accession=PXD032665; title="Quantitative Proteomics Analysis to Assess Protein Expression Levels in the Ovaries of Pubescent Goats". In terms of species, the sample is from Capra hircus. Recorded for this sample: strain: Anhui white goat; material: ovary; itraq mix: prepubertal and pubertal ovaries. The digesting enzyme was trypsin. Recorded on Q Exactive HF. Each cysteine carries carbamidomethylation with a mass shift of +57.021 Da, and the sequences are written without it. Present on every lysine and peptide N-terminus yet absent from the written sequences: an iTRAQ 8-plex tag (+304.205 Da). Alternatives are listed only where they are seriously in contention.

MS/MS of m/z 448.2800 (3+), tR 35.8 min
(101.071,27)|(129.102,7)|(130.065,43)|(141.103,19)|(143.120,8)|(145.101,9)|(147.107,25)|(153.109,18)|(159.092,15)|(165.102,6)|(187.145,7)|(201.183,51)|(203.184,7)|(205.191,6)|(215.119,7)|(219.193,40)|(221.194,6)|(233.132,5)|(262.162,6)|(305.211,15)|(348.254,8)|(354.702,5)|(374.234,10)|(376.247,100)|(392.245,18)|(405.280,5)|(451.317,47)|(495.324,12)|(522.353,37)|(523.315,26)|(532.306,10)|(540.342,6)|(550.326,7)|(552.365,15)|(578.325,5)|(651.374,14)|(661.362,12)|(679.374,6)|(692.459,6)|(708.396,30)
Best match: AFQGLAK
Probability: 99%
Could also be: nothing close
PTMs: only the fixed ones
Formula: C48[13C]14H103N15[15N]2O15
Matched intensity: 46%
Order taken from the database: none
Fragment ions: 451.317 -> y1, 522.353 -> y2, 692.459 -> y4, 376.247 -> b1, 523.315 -> b2, 651.374 -> b3, 708.396 -> b4, 348.254 -> a1, 495.324 -> a2, 101.071 -> Imm-Q, 305.211 -> cleaved tag